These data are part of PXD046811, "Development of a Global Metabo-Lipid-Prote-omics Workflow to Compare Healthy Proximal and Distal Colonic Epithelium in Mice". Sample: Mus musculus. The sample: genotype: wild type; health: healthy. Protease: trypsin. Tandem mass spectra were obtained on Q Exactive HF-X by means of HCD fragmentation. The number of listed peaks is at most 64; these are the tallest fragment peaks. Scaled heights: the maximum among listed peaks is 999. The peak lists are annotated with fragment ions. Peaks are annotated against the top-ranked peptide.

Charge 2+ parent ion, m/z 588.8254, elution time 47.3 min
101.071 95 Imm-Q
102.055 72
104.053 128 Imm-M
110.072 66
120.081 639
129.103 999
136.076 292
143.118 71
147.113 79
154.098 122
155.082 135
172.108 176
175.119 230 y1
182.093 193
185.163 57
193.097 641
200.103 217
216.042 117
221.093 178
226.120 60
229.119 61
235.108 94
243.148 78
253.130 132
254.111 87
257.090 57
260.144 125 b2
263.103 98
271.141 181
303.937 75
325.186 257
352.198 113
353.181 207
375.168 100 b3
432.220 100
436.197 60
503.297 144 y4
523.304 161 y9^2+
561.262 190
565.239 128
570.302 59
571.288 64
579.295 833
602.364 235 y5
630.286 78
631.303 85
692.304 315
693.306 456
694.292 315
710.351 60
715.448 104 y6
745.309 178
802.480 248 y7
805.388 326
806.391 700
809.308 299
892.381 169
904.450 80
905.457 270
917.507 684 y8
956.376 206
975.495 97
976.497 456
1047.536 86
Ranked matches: {"MKDSLVLQSR": 0.99}
Mods: none; Chemical formula: C49H89N15O16S; Calculated monoisotopic mass: 1175.6332 Da; Precursor mass error: +2.6 ppm; Protein match: Probable cytosolic iron-sulfur protein assembly protein CIAO1 (Ciao1, Q99KN2); Organism: Mus musculus; Neutral mass: 1175.636 Da; Order taken from the database: L7-S9
Probable co-eluting peptide: GYFDEEM[+15.9949]NR, charge 2, m/z 588.74; its peaks: 221.093 is b2; 436.197 is y3; 565.239 is y4; 809.308 is y6; 956.376 is y7